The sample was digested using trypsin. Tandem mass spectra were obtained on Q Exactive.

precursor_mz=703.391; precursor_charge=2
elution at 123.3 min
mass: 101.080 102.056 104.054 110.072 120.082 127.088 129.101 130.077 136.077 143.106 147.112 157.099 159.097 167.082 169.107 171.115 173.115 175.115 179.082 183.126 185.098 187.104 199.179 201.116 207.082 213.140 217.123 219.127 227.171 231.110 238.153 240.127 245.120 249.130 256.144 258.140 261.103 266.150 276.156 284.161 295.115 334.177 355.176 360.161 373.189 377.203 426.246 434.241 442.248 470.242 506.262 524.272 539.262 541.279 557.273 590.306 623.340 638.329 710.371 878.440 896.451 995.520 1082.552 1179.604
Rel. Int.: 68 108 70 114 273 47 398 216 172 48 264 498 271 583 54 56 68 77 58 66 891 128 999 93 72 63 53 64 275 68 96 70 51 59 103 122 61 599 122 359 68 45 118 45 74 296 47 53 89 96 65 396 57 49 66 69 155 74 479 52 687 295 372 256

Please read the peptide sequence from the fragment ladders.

Precursor neutral mass is 1404.767 Da (m/z 703.391, charge state 2+).

Start at 19.018 (water plus a proton) and follow the y series from the C-terminus:
y1 147.112: +128.094 = K
y2 276.156: +129.044 = E
y3 377.203: +101.047 = T
y4 524.272: +147.069 = F
y5 623.340: +99.068 = V
y6 710.371: +87.031 = S
y7 896.451: +186.080 = W
y8 995.520: +99.069 = V
y9 1082.552: +87.032 = S
y10 1179.604: +97.052 = P
Last y ion to MH+: 226.17 = perhaps L/I + L/I

That gives {226.17}PSVWSVFTEK; these steps do not settle the rest.

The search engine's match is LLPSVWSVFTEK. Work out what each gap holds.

Gap 226.17 -> LL (226.168)
Calculated mass 1404.765 Da; observed 1404.767 Da.

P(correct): 0.99
Explained peaks: 147.11 y1; 276.16 y2; 377.20 y3; 524.27 y4; 623.34 y5; 710.37 y6; 896.45 y7; 995.52 y8; 1082.55 y9; 1179.60 y10; 590.31 y10²⁺; 129.10 y1-H2O; 506.26 y4-H2O; 878.44 y7-H2O; 638.33 y11-NH3²⁺; 199.18 a2; 266.15 internal-PSV-H2O; 284.16 internal-PSV; 334.18 internal-SVF; 355.18 internal-SVW-H2O; 373.19 internal-SVW; 470.24 internal-PSVW; 557.27 internal-PSVWS; 102.06 E immonium; 120.08 F immonium